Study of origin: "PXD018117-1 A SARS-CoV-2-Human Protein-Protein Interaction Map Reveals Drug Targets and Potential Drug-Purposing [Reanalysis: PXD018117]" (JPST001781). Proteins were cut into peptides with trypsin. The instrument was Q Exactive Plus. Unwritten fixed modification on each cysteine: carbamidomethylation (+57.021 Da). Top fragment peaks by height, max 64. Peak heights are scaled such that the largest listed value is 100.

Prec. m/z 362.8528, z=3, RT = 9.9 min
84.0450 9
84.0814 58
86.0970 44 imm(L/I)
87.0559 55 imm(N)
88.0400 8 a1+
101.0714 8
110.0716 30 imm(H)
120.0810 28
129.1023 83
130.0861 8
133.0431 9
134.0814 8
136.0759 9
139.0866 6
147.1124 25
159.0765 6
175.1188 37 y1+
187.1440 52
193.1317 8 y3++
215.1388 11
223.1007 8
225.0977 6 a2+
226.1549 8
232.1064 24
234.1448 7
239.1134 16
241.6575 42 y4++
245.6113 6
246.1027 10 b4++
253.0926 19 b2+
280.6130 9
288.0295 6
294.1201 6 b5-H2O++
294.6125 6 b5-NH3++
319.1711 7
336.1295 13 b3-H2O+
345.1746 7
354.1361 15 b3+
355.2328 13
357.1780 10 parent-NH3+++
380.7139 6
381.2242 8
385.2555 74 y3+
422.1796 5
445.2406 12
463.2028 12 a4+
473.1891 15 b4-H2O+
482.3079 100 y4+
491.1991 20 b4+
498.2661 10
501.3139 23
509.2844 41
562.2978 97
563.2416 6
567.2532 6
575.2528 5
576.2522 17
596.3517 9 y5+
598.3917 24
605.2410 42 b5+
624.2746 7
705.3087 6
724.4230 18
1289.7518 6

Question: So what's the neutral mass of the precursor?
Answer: 1085.537 Da, where the mass equals 3 times (m/z − 1.00728).

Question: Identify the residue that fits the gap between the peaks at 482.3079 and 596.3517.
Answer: The step is 114.0438; asparagine (N) has residue mass 114.0429 and matches it.

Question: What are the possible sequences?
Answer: DHTHNPPIR [99%]